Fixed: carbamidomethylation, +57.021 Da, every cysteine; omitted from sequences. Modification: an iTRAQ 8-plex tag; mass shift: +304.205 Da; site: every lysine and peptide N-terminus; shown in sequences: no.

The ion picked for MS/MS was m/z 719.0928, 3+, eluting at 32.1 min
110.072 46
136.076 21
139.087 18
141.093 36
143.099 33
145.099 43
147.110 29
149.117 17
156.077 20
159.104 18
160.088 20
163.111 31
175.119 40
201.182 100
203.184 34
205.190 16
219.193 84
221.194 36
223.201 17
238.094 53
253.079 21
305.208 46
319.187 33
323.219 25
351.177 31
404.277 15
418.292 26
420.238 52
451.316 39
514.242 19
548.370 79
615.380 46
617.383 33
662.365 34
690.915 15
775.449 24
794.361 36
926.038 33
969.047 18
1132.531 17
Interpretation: DLELPSKESPK - 99%
Modifications: only the fixed ones | Molecular formula: C75[13C]21H163N22[15N]3O29 | Calculated monoisotopic mass: 2154.2664 Da | Bonds covered: 5 of 10 | Neutral mass: 2154.257 Da | Order taken from the database: L2-E3, P5-S9
Explained peaks: y1 451.316; y2 548.370; y7++ 690.915; b1 420.238; b3 662.365; b4 775.449

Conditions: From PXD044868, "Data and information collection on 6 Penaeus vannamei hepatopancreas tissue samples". Taxon: Penaeus vannamei. Experimental condition: material: hepatopancreas; treatment: white spot syndrome virus infection; time: 12 h post infection. Proteins were digested with trypsin. Analysis was carried out on Q Exactive HF.